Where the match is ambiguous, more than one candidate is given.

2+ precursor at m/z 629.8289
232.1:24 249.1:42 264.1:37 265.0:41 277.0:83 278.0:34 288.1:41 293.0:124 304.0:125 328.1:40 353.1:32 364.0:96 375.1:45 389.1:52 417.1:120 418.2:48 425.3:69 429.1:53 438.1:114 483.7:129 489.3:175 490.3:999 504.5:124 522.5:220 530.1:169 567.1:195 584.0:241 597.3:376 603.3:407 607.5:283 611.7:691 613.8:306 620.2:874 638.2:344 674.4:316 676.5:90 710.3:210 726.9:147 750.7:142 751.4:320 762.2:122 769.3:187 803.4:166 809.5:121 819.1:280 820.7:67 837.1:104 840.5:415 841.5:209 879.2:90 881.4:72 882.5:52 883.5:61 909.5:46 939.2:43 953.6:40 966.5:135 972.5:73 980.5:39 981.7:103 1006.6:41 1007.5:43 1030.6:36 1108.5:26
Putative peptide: EYYEALPELK[Label:2H(4)]
Estimated confidence: very high
Next best: nothing close
Modified residues: a SILAC label on K10
Elemental formula: C59H83[2H]4N11O19
Precursor mass error: +0.1 ppm
Explained intensity: 34%
Bond coverage: 7 of 9
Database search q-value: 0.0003
Protein match: Glycogen phosphorylase, liver form (PYGL, P06737)
Position in protein: 731-740
Protein's organism: Homo sapiens
Precursor neutral mass: 1257.643 Da
Fragment matches: 264.1 y2, 265.0 a2, 293.0 b2, 438.1 b3-H2O, 483.7 y8 2+, 490.3 y4, 567.1 b4-H2O, 603.3 y5, 638.2 b5-H2O, 674.4 y6, 751.4 b6-H2O, 769.3 b6, 803.4 y7, 966.5 y8, 1108.5 b9

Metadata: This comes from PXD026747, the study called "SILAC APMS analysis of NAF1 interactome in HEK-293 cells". The sample under study is from Homo sapiens. Proteins were proteolysed with trypsin. Acquisition instrument: LTQ Orbitrap Elite. The fragment scans are low resolution (about ±0.5 m/z).